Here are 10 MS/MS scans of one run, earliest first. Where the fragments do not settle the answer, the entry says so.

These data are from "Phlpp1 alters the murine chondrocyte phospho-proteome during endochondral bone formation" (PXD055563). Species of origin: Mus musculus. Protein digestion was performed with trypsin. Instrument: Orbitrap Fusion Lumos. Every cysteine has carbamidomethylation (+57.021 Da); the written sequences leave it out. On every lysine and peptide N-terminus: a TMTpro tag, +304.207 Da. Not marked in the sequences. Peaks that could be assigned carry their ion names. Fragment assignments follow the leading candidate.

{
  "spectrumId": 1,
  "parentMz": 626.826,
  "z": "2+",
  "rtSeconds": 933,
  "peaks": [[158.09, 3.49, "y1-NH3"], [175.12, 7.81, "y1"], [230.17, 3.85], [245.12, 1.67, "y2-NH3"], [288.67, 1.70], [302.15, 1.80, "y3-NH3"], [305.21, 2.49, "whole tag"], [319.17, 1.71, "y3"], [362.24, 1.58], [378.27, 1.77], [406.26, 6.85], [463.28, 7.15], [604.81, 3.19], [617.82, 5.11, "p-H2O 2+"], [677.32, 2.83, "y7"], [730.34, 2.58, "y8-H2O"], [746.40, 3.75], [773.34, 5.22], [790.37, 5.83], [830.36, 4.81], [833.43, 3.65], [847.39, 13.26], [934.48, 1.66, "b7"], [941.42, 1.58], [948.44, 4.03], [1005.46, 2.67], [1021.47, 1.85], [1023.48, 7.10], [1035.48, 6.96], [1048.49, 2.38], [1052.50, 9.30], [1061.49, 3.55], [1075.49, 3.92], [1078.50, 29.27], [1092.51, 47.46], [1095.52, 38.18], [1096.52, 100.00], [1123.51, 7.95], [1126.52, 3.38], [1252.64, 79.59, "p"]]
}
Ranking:
- AEAATGEGSR - 0.65
- TGSM[+15.9949]PHFR - 0.05
- something unlisted - 0.30
More than one sequence is compatible with the scan.

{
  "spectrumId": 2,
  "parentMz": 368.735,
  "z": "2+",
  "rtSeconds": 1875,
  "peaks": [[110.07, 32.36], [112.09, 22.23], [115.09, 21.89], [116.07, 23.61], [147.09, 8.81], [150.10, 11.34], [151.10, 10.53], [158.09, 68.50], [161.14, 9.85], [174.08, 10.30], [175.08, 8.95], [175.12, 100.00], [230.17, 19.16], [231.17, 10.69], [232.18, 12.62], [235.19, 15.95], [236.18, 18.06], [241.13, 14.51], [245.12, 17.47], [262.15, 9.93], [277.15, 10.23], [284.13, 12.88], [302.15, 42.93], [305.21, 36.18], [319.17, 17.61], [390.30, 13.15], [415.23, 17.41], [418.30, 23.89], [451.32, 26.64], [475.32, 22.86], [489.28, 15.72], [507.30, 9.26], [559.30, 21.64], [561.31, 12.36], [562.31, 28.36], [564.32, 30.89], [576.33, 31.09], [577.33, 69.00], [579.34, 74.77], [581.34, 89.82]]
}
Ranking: not identified

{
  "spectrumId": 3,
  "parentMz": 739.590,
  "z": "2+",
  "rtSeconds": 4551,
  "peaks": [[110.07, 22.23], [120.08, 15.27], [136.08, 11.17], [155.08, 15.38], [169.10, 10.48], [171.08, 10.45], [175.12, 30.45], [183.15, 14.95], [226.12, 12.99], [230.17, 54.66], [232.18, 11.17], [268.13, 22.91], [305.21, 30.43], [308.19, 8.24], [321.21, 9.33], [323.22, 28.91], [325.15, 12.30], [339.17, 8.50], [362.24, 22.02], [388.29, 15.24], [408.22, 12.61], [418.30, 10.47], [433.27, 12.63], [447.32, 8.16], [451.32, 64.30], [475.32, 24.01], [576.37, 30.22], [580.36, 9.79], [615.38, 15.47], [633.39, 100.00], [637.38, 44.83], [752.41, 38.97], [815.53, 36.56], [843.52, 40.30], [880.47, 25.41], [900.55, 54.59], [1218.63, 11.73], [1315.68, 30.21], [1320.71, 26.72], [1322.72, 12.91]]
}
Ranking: no peptide assigned

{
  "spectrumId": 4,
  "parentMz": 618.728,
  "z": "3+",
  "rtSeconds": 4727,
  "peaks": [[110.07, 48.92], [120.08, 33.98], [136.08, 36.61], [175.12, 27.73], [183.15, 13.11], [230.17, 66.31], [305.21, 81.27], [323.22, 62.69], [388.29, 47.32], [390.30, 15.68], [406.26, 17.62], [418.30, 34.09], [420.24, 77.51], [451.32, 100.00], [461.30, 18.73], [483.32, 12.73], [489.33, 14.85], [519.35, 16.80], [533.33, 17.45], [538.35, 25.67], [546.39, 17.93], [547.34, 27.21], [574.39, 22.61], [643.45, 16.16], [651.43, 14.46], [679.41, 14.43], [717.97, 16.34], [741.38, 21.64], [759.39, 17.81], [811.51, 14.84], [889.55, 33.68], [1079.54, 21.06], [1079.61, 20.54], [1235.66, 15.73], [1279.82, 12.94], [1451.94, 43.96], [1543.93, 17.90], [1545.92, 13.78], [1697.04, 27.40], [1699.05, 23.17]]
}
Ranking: none found

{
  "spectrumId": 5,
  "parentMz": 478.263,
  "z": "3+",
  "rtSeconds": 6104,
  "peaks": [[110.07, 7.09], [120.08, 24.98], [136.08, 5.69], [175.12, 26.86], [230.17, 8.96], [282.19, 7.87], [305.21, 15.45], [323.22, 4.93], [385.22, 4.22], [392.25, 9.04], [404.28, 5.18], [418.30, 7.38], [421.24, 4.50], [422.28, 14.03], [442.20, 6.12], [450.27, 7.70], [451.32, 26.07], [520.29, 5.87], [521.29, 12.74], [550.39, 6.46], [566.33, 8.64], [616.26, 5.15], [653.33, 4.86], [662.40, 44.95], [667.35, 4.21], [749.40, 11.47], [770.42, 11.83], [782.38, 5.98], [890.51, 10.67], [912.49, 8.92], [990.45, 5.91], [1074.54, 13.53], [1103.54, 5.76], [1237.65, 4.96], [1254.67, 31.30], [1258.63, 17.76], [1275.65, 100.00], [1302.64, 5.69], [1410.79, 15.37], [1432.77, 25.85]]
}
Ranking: no peptide assigned

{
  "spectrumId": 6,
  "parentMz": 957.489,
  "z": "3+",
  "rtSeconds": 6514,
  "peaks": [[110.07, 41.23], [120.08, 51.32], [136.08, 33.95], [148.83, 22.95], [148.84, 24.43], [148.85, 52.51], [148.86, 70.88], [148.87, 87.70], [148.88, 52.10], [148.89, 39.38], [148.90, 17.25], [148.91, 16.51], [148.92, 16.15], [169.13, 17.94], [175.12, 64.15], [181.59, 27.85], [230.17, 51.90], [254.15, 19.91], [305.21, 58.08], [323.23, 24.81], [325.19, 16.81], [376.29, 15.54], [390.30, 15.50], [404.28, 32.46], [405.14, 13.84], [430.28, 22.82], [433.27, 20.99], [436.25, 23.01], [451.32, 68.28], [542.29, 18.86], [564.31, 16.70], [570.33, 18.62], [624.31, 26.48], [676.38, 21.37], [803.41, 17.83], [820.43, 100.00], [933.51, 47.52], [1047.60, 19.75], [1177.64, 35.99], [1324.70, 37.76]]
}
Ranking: no peptide assigned

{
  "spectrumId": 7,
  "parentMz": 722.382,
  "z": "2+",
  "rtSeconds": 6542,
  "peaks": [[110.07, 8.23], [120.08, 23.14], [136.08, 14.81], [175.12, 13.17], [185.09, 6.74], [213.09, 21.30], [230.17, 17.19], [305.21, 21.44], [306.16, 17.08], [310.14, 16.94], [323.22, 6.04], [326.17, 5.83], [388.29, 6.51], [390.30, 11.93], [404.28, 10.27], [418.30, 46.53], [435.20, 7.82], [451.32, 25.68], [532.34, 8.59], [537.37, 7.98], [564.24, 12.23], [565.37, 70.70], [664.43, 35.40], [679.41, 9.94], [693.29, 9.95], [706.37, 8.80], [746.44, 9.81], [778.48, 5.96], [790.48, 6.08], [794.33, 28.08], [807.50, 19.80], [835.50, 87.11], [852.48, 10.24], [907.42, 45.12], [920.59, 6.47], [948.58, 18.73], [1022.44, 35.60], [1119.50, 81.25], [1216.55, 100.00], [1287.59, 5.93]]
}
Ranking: no peptide assigned

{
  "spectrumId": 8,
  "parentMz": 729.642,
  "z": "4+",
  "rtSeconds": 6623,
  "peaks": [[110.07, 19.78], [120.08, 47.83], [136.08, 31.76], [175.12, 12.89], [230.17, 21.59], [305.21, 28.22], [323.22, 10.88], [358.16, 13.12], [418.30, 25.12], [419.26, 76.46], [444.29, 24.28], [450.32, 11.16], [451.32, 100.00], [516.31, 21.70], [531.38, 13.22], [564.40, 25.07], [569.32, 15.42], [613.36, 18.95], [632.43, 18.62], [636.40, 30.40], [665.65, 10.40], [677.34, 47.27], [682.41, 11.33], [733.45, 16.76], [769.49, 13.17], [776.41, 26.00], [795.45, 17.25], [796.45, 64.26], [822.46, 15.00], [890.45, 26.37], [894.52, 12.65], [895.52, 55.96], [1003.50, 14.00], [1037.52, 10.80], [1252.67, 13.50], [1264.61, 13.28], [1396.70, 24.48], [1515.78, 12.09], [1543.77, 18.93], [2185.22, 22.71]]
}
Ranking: unknown
A peptide near this m/z would explain some peaks: YTLNVLEDLGEGQK, charge 3, m/z 729.74; its peaks: y1 at 451.32; b2 at 569.32; y3 at 636.40; b3 at 682.41; b4 at 796.45; y5 at 822.46; b5 at 895.52; b8 at 1252.67

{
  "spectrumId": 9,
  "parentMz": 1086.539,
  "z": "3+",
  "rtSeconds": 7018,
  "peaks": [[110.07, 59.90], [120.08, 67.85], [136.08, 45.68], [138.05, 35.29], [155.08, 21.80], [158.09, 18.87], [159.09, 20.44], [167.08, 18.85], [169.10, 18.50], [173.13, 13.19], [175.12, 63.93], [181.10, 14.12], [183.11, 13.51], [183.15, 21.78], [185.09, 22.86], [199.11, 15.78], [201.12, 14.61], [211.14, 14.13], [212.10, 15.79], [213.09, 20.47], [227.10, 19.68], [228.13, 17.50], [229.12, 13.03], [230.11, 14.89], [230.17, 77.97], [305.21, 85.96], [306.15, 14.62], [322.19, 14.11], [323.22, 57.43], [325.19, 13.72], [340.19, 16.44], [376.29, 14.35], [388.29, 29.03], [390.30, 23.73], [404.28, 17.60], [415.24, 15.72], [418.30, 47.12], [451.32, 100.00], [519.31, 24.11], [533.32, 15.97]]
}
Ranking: unassigned

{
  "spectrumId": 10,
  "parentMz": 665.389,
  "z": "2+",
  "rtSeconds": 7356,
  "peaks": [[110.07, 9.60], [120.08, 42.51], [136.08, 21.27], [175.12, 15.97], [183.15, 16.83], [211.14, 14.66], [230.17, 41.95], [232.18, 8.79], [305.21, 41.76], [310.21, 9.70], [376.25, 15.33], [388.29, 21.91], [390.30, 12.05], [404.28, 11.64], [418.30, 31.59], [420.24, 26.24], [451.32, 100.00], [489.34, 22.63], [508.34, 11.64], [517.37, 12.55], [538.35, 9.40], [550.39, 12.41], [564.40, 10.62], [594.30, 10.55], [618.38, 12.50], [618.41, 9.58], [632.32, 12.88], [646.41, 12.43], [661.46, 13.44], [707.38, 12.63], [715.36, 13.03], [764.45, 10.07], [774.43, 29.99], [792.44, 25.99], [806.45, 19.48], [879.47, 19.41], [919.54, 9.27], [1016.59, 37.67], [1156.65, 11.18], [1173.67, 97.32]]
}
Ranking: none found